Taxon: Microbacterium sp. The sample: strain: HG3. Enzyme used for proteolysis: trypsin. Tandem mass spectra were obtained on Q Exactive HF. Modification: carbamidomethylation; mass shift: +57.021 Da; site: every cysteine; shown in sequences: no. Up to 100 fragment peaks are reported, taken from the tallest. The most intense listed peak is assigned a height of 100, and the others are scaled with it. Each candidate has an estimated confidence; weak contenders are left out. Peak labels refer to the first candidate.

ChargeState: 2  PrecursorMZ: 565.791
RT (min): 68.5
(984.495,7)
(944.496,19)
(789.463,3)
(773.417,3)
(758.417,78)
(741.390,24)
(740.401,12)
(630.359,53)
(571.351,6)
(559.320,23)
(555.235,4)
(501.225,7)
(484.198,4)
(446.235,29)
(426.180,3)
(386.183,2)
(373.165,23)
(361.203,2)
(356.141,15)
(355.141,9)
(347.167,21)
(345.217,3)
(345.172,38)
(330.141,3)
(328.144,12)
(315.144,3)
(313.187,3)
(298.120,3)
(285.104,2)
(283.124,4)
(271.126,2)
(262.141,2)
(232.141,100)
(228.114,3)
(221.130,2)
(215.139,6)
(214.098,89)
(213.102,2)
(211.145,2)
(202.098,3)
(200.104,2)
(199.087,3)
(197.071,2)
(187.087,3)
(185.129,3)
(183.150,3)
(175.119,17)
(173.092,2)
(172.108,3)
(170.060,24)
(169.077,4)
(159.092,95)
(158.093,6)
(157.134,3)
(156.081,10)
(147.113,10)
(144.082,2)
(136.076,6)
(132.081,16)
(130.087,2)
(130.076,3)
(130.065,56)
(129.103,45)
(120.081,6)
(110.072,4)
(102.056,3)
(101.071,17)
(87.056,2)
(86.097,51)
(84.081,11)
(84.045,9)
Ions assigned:
m/z 175.119: y1
m/z 232.141: y2
m/z 347.167: y3
m/z 446.235: y4
m/z 559.320: y5
m/z 630.359: y6
m/z 758.417: y7
m/z 944.496: y8
m/z 373.165: b2
m/z 501.225: b3
m/z 158.093: y1-NH3
m/z 330.141: y3-NH3
m/z 740.401: y7-H2O
m/z 741.390: y7-NH3
m/z 484.198: b3-NH3
m/z 555.235: b4-NH3
m/z 345.172: a2
m/z 157.134: int(AI-CO)
m/z 172.108: int(QA-CO)
m/z 185.129: int(AI)
m/z 200.104: int(QA)
m/z 313.187: int(QAI)
m/z 315.144: int(WQ)
m/z 386.183: int(WQA)
m/z 84.045: immonium Q-NH3
m/z 86.097: immonium L/I
m/z 101.071: immonium Q
m/z 159.092: immonium W
Suggested sequence: WWQAIVDGR (prob. 99%)
Modifications: none
Chemical formula: C53H75N15O13
Monoisotopic mass: 1129.5669 Da
Matched intensity: 62%
Backbone bonds with an ion: 8 of 8
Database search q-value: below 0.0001
Neutral mass: 1129.567 Da
Order not shown by the fragments: none